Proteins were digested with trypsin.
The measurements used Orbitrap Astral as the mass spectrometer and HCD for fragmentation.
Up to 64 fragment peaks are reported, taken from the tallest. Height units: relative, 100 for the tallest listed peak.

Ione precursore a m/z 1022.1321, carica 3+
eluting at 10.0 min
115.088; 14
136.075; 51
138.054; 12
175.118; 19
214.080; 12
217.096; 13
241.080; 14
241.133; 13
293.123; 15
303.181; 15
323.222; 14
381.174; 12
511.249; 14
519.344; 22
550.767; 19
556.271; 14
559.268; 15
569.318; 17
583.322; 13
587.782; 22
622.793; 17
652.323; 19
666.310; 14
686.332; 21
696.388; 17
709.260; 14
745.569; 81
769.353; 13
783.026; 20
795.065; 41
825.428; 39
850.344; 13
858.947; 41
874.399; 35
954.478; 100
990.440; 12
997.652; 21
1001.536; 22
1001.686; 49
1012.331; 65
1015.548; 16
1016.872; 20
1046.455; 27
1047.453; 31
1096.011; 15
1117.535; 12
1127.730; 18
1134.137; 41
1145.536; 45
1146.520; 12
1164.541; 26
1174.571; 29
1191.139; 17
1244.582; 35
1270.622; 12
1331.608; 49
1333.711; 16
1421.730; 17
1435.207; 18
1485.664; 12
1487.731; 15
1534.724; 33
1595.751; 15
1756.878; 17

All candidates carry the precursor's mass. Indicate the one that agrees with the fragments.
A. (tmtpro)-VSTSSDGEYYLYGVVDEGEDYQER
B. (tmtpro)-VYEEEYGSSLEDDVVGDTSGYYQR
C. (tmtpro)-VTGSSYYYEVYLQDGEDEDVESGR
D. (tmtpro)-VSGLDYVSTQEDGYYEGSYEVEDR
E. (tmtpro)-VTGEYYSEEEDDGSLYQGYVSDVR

Candidate B: (tmtpro)-VYEEEYGSSLEDDVVGDTSGYYQR.

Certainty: 0.99
Interpreted peaks:
954.478: b(5)
136.075: immonium Y
1145.536: y(10)
825.428: b(4)
1244.582: y(11)
874.399: y(7)
1047.453: y(19)-NH3^2+
1174.571: b(7)
1046.455: y(9)
686.332: y(5)
175.118: y(1)
622.793: y(11)^2+
696.388: b(3)
303.181: y(2)
1117.535: b(6)